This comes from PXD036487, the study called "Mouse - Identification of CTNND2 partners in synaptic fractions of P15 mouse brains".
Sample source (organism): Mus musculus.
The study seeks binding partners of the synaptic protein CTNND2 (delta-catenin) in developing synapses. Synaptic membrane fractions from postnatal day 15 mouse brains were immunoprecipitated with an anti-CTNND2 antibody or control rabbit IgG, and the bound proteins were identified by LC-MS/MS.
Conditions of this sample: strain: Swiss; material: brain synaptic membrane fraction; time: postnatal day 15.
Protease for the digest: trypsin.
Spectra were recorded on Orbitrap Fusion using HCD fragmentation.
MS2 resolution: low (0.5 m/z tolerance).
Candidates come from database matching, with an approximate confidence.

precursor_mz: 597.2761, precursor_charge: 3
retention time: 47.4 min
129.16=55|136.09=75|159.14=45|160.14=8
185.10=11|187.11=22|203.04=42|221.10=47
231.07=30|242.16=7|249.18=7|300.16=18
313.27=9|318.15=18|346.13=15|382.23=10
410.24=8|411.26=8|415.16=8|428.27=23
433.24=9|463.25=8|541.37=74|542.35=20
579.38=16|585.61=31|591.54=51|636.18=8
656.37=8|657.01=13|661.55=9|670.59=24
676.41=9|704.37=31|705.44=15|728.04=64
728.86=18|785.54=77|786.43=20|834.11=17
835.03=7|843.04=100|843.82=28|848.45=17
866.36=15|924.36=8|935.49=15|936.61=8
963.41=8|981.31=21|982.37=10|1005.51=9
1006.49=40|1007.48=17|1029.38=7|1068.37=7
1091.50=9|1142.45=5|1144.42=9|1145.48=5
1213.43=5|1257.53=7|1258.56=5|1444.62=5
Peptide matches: {"KLADLYGSKDTFDDDS": 0.99}
Calculated mass: 1788.8054 Da | Mass error: +0.6 ppm | Matched intensity: 57% | Bond coverage: 12 of 15 | Protein: Cadherin-11 (Cdh11, P55288) | Taxon: Mus musculus | Observed mass: 1788.806 Da | Order not shown by the fragments: K1-L2, K9-D10, T11-F12
Fragment assignments: 843.04 b15^2, 785.54 b14^2, 136.09 immonium Y, 541.37 b5, 728.04 b13^2, 591.54 precursor-18^3, 221.10 y2, 203.04 y2-18, 704.37 b6, 670.59 b12^2, 428.27 b4, 542.35 b5 iso1, 318.15 y3-18, 848.45 b8, 834.11 b15-18^2, 705.44 b6 iso1, 676.41 a6, 313.27 b3, 661.55 b12-18^2, 1091.50 b10, 410.24 b4-18, 924.36 y8-18, 1068.37 y10-18, 1029.38 y9, 242.16 b2